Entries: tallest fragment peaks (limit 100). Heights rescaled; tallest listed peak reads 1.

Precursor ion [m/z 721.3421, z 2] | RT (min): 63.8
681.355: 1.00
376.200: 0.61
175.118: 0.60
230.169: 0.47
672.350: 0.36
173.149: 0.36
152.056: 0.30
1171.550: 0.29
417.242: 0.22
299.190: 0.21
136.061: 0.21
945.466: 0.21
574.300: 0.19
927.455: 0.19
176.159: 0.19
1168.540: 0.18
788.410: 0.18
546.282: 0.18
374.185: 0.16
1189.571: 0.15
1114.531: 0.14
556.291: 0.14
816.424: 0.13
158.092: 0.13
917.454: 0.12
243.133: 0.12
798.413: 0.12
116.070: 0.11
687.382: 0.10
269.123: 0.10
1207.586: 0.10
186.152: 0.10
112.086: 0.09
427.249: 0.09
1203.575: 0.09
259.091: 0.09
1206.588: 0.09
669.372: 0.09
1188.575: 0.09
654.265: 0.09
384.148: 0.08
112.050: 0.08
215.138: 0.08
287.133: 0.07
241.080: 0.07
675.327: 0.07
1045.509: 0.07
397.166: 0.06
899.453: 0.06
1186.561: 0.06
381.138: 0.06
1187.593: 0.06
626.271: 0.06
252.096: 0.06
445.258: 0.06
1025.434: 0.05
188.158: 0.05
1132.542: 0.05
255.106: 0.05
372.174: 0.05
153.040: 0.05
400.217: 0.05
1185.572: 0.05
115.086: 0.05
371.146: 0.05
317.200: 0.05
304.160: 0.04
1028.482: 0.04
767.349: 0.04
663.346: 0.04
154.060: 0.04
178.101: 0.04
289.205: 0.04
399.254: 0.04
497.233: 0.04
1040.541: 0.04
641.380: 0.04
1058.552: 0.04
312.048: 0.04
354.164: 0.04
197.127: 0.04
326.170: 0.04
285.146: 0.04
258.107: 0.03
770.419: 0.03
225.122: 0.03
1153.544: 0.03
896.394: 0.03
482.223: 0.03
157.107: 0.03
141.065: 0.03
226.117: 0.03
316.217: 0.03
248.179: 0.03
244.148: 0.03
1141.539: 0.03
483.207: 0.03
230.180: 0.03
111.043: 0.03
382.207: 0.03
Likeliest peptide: (+229.16)-S(+79.97)QEIEELER - 0.99
Modified residues: a TMT 6/10/11-plex tag on the N-terminus and phosphorylation on S1; Precursor error: -0.3 ppm; Explained intensity: 35%; Protein's organism: Homo sapiens; Order not fixed by the main ion series: none
Ion assignments: 112.086 -> imm. R-NH3, 157.107 -> y1-H2O, 158.092 -> y1-NH3, 175.118 -> y1, 230.169 -> tag ion, 287.133 -> y2-NH3, 304.160 -> y2, 354.164 -> int. EIE-H2O, 372.174 -> int. EIE, 397.166 -> b1, 400.217 -> y3-NH3, 417.242 -> y3, 427.249 -> b2-H3PO4, 497.233 -> a2, 546.282 -> y4, 556.291 -> b3-H3PO4, 626.271 -> a3, 654.265 -> b3, 669.372 -> b4-H3PO4, 672.350 -> p-H3PO4 2+, 675.327 -> y5, 767.349 -> b4, 788.410 -> y6, 798.413 -> b5-H3PO4, 896.394 -> b5, 917.454 -> y7, 927.455 -> b6-H3PO4, 1025.434 -> b6, 1028.482 -> y8-NH3, 1040.541 -> b7-H3PO4, 1045.509 -> y8

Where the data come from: Sample origin: Homo sapiens. The peptides come from proteins digested with trypsin. Acquisition instrument: Q Exactive.